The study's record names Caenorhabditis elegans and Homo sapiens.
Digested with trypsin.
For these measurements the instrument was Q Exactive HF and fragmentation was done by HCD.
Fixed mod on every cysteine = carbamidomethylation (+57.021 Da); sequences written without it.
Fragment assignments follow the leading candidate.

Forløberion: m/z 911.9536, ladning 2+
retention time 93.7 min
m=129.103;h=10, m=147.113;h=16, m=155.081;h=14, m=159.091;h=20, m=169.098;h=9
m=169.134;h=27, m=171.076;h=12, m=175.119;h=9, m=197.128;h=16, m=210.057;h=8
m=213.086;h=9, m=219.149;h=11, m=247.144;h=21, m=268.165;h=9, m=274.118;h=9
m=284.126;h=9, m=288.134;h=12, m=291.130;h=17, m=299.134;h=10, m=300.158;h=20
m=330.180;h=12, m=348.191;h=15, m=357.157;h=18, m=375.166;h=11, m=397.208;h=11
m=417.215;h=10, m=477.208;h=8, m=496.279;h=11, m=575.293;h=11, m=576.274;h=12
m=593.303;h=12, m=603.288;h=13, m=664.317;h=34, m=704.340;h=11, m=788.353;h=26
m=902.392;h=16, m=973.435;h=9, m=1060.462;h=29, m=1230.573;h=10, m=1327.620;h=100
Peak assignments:
  175.12 y1 +R
  576.27 y5
  788.35 y7 +PD
  902.39 y8 +N
  973.44 y9 +A
  1060.46 y10 +S
  1230.57 y12 +GI
  1327.62 y13 +P
  664.32 y13(2+)
  300.16 b3 +LAD
  397.21 b4 +P
  496.28 b5 +V
  155.08 PG internal
  169.13 PV-CO internal
  197.13 PV internal
  213.09 DP internal
  268.17 PGI internal
  284.13 ADP internal
Putative peptide: LADPVPGISANPDESNAR
How sure: very high, 99%
Calculated monoisotopic mass: 1821.8857 Da
Explained intensity: 57%
Bonds covered: 10 of 17
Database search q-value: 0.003
Taxon: Caenorhabditis elegans
Neutral mass: 1821.893 Da
Cleavage: one end was not made by the enzyme
Stretches of unproven order: L1-D3, G7-I8, P12-D13, E14-A17